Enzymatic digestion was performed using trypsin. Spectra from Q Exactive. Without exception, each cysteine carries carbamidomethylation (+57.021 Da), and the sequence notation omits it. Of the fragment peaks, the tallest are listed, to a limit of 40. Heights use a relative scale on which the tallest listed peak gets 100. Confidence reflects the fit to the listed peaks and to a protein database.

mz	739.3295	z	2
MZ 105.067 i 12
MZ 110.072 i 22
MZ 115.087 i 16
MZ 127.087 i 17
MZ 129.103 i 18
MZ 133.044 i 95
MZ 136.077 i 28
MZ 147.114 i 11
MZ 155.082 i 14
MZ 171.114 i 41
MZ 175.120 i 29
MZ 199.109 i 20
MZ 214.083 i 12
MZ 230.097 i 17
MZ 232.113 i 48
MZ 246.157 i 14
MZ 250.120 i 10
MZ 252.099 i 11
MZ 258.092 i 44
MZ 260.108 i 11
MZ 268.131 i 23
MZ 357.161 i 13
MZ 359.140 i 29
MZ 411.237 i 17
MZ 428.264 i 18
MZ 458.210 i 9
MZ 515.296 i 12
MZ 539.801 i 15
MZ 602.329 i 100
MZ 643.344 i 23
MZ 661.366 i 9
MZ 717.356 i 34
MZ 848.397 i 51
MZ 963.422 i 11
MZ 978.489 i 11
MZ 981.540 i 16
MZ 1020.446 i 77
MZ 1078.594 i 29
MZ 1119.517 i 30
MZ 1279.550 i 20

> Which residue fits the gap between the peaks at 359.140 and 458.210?
Peak-to-peak difference 99.070; matches valine (V), residue mass 99.068.

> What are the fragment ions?
175.120 (y1) | 428.264 (y4) | 515.296 (y5) | 602.329 (y6) | 717.356 (y7) | 848.397 (y8) | 963.422 (y9) | 1020.446 (y10) | 1119.517 (y11) | 1279.550 (y12) | 199.109 (b2) | 359.140 (b3) | 458.210 (b4) | 411.237 (y4-NH3) | 171.114 (a2) | 127.087 (internal PG-CO) | 155.082 (internal PG) | 230.097 (internal PC-CO) | 232.113 (internal CV-CO) | 258.092 (internal PC) | 260.108 (internal CV) | 357.161 (internal PCV) | 133.044 (imm C(cam))

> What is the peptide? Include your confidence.
TPCVGDMDSSPGVR, probability 99%

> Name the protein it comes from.
Aggrecan core protein (ACAN, F7C3C6), residues 549 to 562.

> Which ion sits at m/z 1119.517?
At m/z 1119.517 the ion is y11, which denotes the last 11 residues (VGDMDSSPGVR), charge 1+.

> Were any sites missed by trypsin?
Missed cleavages: none.